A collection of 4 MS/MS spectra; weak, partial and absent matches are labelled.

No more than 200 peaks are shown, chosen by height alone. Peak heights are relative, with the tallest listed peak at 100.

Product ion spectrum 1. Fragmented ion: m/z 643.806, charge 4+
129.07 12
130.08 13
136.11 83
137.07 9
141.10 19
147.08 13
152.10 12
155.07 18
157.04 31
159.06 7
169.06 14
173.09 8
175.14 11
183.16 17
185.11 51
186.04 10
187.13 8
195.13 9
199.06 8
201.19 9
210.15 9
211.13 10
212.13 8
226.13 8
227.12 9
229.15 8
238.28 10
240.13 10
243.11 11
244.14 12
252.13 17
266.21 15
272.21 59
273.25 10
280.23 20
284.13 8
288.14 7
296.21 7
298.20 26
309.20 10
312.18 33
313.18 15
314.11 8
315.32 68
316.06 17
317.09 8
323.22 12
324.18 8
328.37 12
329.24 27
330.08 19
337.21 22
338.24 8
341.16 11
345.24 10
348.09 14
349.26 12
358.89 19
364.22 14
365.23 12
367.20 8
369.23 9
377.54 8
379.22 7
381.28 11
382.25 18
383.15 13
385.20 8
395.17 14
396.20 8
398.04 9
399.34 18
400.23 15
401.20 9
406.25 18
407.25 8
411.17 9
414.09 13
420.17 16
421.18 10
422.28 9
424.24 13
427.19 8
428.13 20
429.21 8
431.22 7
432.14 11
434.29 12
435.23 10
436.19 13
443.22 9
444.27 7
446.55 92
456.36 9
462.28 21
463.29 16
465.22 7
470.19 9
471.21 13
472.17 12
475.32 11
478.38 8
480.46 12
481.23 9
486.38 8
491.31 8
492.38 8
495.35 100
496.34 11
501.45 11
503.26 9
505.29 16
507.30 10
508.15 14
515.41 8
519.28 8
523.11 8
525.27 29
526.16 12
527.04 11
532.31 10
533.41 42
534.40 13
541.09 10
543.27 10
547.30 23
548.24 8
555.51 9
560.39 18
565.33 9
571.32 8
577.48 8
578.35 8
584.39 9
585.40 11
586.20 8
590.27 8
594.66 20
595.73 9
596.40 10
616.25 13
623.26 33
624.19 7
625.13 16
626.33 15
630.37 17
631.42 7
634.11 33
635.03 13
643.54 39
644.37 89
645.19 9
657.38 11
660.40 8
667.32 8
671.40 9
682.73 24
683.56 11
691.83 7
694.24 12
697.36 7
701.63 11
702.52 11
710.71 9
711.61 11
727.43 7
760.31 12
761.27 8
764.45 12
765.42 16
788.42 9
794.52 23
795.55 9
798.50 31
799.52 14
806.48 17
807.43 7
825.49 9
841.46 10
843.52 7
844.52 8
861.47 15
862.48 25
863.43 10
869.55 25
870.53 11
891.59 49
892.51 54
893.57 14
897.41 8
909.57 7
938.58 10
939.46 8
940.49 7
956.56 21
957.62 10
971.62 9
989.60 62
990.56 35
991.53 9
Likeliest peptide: APPGPLPPAASPGPPAAS(ph)PPAAPSS(ph)PR, favoured, 80%; or APPGPLPPAASPGPPAAS(ph)PPAAPS(ph)SPR, outside chance, 15%
Marked peaks (best match): 169.06 (b2); 175.14 (y1); 266.21 (b3); 272.21 (y2); 312.18 (y5²⁺); 323.22 (b4); 533.41 (b6); 534.40 (b6 iso1); 596.40 (y6-H3PO4); 623.26 (y5); 624.19 (y5 iso1); 630.37 (b7); 631.42 (b7 iso1); 727.43 (b8); 764.45 (y8-H3PO4); 765.42 (y7); 798.50 (b9); 799.52 (b9 iso1); 844.52 (y8-H2O); 861.47 (y9-H3PO4); 862.48 (y8); 863.43 (y8 iso1); 869.55 (b10); 870.53 (b10 iso1); 938.58 (b11-H2O); 956.56 (b11); 957.62 (b11 iso1)

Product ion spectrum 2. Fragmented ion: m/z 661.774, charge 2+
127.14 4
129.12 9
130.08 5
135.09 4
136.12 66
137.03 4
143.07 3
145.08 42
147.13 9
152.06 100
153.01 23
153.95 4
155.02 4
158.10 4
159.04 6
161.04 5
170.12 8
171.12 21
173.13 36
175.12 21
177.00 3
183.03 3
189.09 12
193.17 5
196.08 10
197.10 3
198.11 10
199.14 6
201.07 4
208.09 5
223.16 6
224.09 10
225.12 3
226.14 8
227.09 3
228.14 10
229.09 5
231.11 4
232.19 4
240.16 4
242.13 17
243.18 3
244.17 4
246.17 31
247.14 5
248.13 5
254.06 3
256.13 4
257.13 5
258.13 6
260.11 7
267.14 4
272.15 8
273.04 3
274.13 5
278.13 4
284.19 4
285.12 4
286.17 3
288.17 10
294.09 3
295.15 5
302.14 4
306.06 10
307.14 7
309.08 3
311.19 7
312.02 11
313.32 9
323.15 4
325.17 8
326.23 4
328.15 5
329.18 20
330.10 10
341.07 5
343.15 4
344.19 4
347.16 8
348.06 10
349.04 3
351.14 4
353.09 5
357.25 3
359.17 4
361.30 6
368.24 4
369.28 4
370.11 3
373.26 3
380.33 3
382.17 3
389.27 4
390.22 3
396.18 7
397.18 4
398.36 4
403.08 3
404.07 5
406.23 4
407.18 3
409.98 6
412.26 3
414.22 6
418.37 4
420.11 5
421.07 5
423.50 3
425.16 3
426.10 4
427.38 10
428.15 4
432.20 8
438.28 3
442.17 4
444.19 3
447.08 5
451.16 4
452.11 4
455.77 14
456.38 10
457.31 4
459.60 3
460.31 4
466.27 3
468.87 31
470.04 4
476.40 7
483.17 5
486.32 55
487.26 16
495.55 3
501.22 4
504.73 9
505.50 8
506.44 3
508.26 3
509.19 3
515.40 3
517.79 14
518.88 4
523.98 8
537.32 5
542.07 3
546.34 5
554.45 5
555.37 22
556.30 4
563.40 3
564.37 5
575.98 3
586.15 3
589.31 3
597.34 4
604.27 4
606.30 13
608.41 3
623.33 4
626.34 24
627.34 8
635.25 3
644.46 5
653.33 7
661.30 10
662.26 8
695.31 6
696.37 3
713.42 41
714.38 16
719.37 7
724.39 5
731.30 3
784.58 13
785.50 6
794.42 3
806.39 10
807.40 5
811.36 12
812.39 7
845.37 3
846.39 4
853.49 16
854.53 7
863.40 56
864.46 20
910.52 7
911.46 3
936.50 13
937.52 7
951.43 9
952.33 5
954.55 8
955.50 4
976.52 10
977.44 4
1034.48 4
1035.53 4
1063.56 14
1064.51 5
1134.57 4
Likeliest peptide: TATS(ph)ASAS(ph)PTLR, probable, 95%
Marked peaks: 145.08 (a2); 173.13 (b2); 175.12 (y1); 246.17 (a3); 256.13 (b3-H2O); 274.13 (b3); 288.17 (y2); 343.15 (b4-H3PO4); 389.27 (y3); 414.22 (b5-H3PO4); 486.32 (y4); 487.26 (y4 iso1); 501.22 (b6-H3PO4); 555.37 (y5-H3PO4); 556.30 (y5-H3PO4 iso1); 626.34 (y6-H3PO4); 627.34 (y6-H3PO4 iso1); 713.42 (y7-H3PO4); 714.38 (y7-H3PO4 iso1); 724.39 (y6); 784.58 (y8-H3PO4); 785.50 (y8-H3PO4 iso1); 811.36 (y7); 812.39 (y7 iso1); 951.43 (y9-H3PO4); 952.33 (y9-H3PO4 iso1)

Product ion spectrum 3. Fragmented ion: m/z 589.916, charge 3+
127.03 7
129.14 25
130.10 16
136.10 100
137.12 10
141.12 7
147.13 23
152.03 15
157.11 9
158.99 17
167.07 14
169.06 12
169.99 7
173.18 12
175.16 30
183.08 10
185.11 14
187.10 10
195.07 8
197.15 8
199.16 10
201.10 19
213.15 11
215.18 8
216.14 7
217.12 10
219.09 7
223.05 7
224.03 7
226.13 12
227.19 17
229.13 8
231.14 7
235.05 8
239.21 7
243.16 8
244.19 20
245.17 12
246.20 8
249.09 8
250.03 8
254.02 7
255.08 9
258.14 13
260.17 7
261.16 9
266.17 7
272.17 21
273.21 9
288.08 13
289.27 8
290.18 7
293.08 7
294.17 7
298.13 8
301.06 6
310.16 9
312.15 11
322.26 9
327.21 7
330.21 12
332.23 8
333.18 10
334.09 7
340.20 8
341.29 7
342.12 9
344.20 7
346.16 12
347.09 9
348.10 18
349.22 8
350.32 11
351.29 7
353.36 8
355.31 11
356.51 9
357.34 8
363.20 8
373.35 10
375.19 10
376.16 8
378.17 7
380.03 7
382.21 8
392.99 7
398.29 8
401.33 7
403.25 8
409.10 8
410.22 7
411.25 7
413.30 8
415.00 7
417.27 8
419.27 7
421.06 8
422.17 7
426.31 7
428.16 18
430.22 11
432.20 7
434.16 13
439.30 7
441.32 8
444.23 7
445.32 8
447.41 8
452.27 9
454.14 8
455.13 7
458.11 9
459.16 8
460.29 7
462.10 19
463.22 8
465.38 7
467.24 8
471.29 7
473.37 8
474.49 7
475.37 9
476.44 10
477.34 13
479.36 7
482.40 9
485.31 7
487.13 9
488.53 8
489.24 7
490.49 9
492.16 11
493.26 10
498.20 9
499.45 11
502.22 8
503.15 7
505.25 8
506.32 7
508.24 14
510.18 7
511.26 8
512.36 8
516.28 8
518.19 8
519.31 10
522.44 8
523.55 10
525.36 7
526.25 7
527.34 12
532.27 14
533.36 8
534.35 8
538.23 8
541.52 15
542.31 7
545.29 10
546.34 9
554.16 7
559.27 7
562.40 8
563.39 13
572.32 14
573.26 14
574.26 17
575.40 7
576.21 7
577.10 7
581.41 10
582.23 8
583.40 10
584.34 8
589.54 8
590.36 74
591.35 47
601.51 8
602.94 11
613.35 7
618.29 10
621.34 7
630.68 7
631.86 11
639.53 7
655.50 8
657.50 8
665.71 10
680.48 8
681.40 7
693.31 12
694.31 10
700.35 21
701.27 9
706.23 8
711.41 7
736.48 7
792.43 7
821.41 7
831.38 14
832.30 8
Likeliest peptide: FPQGPPSQMGS(ph)PMGNR, secure, 98%
Marked peaks: 175.16 (y1); 346.16 (y3); 430.22 (b4); 527.34 (b5); 574.26 (y5); 575.40 (y5 iso1); 700.35 (y7-H3PO4); 701.27 (y7-H3PO4 iso1); 711.41 (b7)

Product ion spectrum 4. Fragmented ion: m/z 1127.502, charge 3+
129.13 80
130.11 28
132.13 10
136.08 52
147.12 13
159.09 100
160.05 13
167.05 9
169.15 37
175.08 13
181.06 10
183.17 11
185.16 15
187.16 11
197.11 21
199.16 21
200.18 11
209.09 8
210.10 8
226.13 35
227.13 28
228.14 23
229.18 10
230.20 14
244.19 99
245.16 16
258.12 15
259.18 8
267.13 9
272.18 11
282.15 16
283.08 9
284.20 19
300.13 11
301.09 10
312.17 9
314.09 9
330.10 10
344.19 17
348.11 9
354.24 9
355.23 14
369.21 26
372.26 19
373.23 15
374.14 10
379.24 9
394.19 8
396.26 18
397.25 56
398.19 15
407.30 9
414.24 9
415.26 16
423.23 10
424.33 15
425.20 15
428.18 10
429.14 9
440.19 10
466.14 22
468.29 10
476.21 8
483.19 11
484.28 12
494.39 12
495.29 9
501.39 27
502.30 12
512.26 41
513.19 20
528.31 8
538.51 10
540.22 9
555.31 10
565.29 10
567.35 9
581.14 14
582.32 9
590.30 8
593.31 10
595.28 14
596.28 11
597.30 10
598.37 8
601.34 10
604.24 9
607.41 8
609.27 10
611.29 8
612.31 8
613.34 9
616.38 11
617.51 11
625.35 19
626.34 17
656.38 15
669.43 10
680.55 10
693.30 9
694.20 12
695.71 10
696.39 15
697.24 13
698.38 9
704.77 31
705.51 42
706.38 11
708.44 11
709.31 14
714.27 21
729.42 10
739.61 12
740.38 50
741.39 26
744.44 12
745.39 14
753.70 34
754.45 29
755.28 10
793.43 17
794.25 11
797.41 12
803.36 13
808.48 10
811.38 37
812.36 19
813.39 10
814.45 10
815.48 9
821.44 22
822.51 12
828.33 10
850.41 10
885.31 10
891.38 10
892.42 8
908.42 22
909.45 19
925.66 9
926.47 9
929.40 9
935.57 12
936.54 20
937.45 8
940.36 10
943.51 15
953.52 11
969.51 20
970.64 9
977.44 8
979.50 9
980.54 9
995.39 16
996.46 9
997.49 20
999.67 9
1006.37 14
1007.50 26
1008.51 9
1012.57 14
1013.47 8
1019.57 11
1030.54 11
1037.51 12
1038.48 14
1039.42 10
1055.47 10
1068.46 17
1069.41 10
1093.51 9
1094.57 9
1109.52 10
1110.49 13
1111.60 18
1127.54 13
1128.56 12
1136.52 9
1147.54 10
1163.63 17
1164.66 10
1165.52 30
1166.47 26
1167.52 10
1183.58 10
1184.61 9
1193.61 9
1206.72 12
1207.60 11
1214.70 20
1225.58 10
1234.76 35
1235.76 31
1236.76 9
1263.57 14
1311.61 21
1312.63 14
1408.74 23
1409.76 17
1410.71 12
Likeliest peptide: KVPVPEGLDLDAWINEPPSDS(ph)ES(ph)EDEKPK, favoured, 80%; or KVPVPEGLDLDAWINEPPS(ph)DSES(ph)EDEKPK, outside chance, 15%
Marked peaks (best match): 129.13 (y1-H2O); 147.12 (y1); 159.09 (imm. W); 226.13 (y2-H2O); 244.19 (y2); 372.26 (y3); 424.33 (b4); 501.39 (y4); 502.30 (y4 iso1); 616.38 (y5); 705.51 (y12-H3PO4²⁺); 740.38 (y18³⁺); 745.39 (y6); 814.45 (y7-H3PO4); 935.57 (b9); 943.51 (y8-H3PO4); 1109.52 (y18²⁺); 1110.49 (y9-H3PO4); 1163.63 (b11); 1164.66 (b11 iso1); 1234.76 (b12); 1235.76 (b12 iso1)

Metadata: Sample organism: Mus musculus. The spectra were recorded on Orbitrap Fusion Lumos. The fragment scans are low resolution (about ±0.5 m/z).